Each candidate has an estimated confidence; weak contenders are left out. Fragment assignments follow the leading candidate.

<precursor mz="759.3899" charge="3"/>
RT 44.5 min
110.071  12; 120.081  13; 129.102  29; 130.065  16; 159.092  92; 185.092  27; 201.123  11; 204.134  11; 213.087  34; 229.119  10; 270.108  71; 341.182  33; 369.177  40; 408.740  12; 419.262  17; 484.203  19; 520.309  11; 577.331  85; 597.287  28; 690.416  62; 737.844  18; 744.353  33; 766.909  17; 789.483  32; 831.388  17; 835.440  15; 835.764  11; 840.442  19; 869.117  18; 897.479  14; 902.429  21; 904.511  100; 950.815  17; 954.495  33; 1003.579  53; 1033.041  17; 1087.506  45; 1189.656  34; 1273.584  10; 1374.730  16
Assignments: 120.081 [imm(F)] | 129.102 [y1-H2O] | 159.092 [imm(W)] | 185.092 [a2] | 201.123 [DL-CO internal] | 204.134 [y2] | 213.087 [b2] | 229.119 [DL internal] | 270.108 [b3] | 341.182 [a4] | 369.177 [b4] | 419.262 [y4] | 484.203 [b5] | 520.309 [y5] | 577.331 [y6] | 597.287 [b6] | 690.416 [y7] | 744.353 [b7] | 766.909 [y15²⁺] | 789.483 [y8] | 831.388 [b8] | 840.442 [y16²⁺] | 902.429 [b9] | 904.511 [y9] | 954.495 [y18²⁺] | 1003.579 [y10] | 1087.506 [b11] | 1189.656 [y11] | 1273.584 [b12] | 1374.730 [y13]
Candidate: DPGVDLFSAGQWVDVIGTSKGK (prob. 90%); else PDGVDLFSAGQWVDVIGTSKGK (prob. 5%)
Error: -0.3 ppm
Share of listed intensity explained: 87%
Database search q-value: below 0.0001
Protein: Large ribosomal subunit protein uL3 (rplC, B2UMU0)
Position in protein: 98-119
Measured neutral mass: 2275.148 Da
Residues whose order the peaks leave open: D1-P2, G10-Q11, S19-K20, G21-K22

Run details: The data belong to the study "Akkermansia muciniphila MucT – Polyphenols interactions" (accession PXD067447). The sample analysed here came from Akkermansia muciniphila ATCC BAA-835. Sample conditions: strain: MucT (ATCC BAA-835); material: cells; medium: basal medium; treatment: vehicle control; time: 21 h. Digested with trypsin. Acquisition details: instrument Orbitrap Exploris 480, fragmentation HCD.